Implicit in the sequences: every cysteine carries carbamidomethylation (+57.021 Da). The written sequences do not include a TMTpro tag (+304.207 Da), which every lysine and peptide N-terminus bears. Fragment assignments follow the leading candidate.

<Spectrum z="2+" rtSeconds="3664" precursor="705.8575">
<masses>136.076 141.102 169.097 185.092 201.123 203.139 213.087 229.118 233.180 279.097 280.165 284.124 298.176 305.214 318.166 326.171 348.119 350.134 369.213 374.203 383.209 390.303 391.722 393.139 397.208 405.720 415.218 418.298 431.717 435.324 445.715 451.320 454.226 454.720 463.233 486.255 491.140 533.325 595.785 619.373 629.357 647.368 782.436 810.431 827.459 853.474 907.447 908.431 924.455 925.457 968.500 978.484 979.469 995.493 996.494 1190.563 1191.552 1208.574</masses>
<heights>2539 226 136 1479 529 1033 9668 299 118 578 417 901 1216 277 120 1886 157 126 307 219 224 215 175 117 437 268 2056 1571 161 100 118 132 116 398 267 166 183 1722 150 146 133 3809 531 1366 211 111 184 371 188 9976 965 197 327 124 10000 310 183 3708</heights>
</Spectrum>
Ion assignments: 203.139 y2 +IA | 318.166 y3 +D | 415.218 y4 +P | 486.255 y5 +A | 418.298 b1 +L | 533.325 b2 +D | 647.368 b3 +N | 810.431 b4 +Y | 925.457 b5 +D | 996.494 b6 +A | 1208.574 b8 +PD | 397.208 y4-H2O | 629.357 b3-H2O | 907.447 b5-H2O | 908.431 b5-NH3 | 978.484 b6-H2O | 979.469 b6-NH3 | 1190.563 b8-H2O | 1191.552 b8-NH3 | 390.303 a1 | 619.373 a3 | 782.436 a4 | 968.500 a6 | 141.102 int. AP-CO | 169.097 int. AP | 185.092 int. PD-CO | 201.123 int. DI-CO | 213.087 int. PD | 229.118 int. DI | 279.097 int. YD | 284.124 int. DAP | 326.171 int. PDI | 350.134 int. YDA | 393.139 int. DNY | 136.076 immonium Y | 305.214 cleaved tag
First choice: LDNYDAPDIA, almost certain
Modifications: only the fixed ones | Elemental formula: C56[13C]7H96N12[15N]2O22 | Calculated monoisotopic mass: 1409.6999 Da | Cleavages seen: 8 of 9 | Observed mass: 1409.700 Da | Residues the ladder does not order: I9-A10

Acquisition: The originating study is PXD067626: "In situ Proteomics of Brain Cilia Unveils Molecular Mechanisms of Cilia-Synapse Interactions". Species: Mus musculus. Sample conditions: extract: streptavidin-enriched biotinylated proteins; fraction: fraction 2. Protease: trypsin. Fragmentation used: HCD.